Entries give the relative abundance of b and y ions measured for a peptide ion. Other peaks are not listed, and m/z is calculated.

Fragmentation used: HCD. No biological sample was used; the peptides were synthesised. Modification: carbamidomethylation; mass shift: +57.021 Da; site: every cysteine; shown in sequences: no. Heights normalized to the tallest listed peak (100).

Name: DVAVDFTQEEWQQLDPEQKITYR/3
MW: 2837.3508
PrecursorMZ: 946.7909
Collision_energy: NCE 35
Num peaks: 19
175.119 31 y1
215.103 100 b2
286.140 100 b3
338.182 7 y2
385.208 8 b4
439.230 21 y3
500.235 4 b5
517.785 11 y8²⁺
552.314 12 y4
680.409 9 y5
808.468 8 y6
852.939 4 y13²⁺
917.460 3 y14²⁺
981.981 3 y15²⁺
1034.563 62 y8
1096.535 3 y17²⁺
1149.590 12 y9
1262.674 8 y10
1390.733 3 y11

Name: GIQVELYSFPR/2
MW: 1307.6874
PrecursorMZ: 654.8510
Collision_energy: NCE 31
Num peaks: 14
171.113 28 b2
175.119 36 y1
272.172 24 y2
299.171 65 b3
335.171 3 y5²⁺
398.240 9 b4
419.240 15 y3
506.272 36 y4
527.282 5 b5
669.336 63 y5
782.420 50 y6
911.462 100 y7
1010.531 77 y8
1138.589 24 y9

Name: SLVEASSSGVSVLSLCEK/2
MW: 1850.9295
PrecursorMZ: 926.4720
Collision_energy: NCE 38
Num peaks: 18
147.113 10 y1
201.123 100 b2
276.155 8 y2
300.192 30 b3
429.234 11 b4
436.186 61 y3
500.271 2 b5
549.270 28 y4
636.302 54 y5
749.386 41 y6
848.455 11 y7
917.457 2 b10
935.487 30 y8
1034.555 6 y9
1091.577 11 y10
1178.609 8 y11
1265.641 6 y12
1352.673 8 y13

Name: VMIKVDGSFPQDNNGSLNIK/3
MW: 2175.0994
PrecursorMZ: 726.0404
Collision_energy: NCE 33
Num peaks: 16
147.113 66 y1
231.116 19 b2
244.166 6 y4²⁺
260.197 40 y2
374.240 25 y3
487.324 17 y4
574.356 12 y5
600.304 100 y11²⁺
631.377 30 y6
745.420 24 y7
859.463 29 y8
973.503 9 y18²⁺
974.490 49 y9
977.512 36 b9
1102.549 19 y10
1199.601 28 y11

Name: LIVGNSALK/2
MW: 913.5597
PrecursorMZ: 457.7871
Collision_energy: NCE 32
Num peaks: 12
147.113 3 y1
227.175 27 b2
260.197 6 y2
326.244 1 b3
331.234 4 y3
344.703 1 y7²⁺
418.266 4 y4
532.309 4 y5
589.330 32 y6
655.377 1 b7
688.399 100 y7
801.483 8 y8

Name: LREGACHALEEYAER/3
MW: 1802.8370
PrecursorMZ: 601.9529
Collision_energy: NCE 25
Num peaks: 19
175.119 15 y1
375.199 5 y3
412.695 66 b7²⁺
448.214 100 b8²⁺
504.756 48 b9²⁺
527.294 3 b5
538.262 16 y4
559.267 9 y9²⁺
569.277 33 b10²⁺
633.798 17 b11²⁺
667.305 21 y5
687.324 17 b6
715.330 8 b12²⁺
750.849 8 b13²⁺
796.347 47 y6
815.370 17 b14²⁺
824.383 8 b7
909.431 56 y7
980.468 31 y8